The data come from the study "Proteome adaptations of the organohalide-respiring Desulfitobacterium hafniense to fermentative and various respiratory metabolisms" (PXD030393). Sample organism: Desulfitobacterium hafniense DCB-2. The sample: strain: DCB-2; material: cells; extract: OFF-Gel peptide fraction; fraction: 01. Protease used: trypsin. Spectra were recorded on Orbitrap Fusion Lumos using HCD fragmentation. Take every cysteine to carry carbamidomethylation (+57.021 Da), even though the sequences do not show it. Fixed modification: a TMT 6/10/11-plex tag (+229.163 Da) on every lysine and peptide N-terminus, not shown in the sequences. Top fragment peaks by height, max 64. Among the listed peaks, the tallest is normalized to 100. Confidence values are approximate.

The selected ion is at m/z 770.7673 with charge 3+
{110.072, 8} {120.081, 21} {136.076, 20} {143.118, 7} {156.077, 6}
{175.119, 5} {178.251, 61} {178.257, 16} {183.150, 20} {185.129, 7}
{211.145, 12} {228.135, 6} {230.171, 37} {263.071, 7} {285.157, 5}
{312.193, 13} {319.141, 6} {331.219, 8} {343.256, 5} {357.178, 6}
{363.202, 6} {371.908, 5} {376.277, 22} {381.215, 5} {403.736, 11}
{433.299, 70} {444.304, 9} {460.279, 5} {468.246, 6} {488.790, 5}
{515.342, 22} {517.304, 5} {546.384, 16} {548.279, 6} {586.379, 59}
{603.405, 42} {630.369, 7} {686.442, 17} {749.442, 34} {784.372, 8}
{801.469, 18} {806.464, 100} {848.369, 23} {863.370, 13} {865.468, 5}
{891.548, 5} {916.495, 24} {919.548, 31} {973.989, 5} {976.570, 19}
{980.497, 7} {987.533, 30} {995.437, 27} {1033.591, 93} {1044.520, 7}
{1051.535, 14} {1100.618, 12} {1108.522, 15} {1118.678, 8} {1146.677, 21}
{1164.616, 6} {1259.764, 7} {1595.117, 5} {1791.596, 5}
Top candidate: TLAAYGLGGILADDM[+15.9949]GLGK
Match confidence: confident, 99%
Mods: oxidation on M15
Formula: C97[13C]8H174N22[15N]2O31S
Precursor mass error: +4.1 ppm
Intensity explained: 69%
Source protein: Non-specific serine/threonine protein kinase (Dhaf_2499, B8FUB3)
Species: Desulfitobacterium hafniense
Neutral mass: 2309.280 Da
Stretches of unproven order: D14-M15
Annotated peaks: {"immonium Y": 136.076, "int(LA)": 185.129, "int(GLG)": 228.135, "tag ion": 230.171, "int(DM[+15.9949])": 263.071, "int(GLGG)": 285.157, "b1": 331.219, "y1": 376.277, "y2": 433.299, "b2": 444.304, "b3": 515.342, "y3": 546.384, "b4": 586.379, "y4": 603.405, "y5-CH4SO": 686.442, "b5": 749.442, "y6-CH4SO": 801.469, "b6": 806.464, "y6": 865.468, "a7": 891.548, "y7-CH4SO": 916.495, "b7": 919.548, "b8": 976.570, "y7": 980.497, "y8-CH4SO": 987.533, "b9": 1033.591, "y8": 1051.535, "y9-CH4SO": 1100.618, "a10": 1118.678, "b10": 1146.677, "y9": 1164.616, "b11": 1259.764}